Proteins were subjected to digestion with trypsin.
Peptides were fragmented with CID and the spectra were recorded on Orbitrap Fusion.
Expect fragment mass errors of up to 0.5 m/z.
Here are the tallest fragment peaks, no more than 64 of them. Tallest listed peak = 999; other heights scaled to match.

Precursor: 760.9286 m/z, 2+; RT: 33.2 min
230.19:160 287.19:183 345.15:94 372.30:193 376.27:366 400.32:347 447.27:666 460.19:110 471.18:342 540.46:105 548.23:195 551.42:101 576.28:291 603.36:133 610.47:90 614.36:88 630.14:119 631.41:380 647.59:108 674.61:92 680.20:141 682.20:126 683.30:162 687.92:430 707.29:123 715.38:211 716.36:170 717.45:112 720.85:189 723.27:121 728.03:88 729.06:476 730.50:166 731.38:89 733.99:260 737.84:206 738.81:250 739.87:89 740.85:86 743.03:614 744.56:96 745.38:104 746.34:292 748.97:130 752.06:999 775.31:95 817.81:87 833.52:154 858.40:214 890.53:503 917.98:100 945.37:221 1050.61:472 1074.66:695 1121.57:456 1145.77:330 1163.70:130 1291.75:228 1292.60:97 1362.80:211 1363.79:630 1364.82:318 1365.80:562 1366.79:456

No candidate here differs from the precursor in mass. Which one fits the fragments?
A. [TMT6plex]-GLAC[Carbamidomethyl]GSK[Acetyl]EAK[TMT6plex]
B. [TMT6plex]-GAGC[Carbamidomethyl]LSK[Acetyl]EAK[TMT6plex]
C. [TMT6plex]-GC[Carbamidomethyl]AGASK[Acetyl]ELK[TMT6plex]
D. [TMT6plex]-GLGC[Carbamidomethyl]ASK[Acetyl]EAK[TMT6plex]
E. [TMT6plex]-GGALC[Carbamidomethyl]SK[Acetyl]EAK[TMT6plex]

Pick A, [TMT6plex]-GLAC[Carbamidomethyl]GSK[Acetyl]EAK[TMT6plex].

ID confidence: 0.99
Peak annotations: 287.19 is b1, 372.30 is a2, 376.27 is y1, 400.32 is b2, 447.27 is y2, 471.18 is b3, 576.28 is y3, 603.36 is a4, 631.41 is b4, 746.34 is y4, 752.06 is prec-18^2, 775.31 is b6, 833.52 is y5, 890.53 is y6, 945.37 is b7, 1050.61 is y7, 1074.66 is b8, 1121.57 is y8, 1145.77 is b9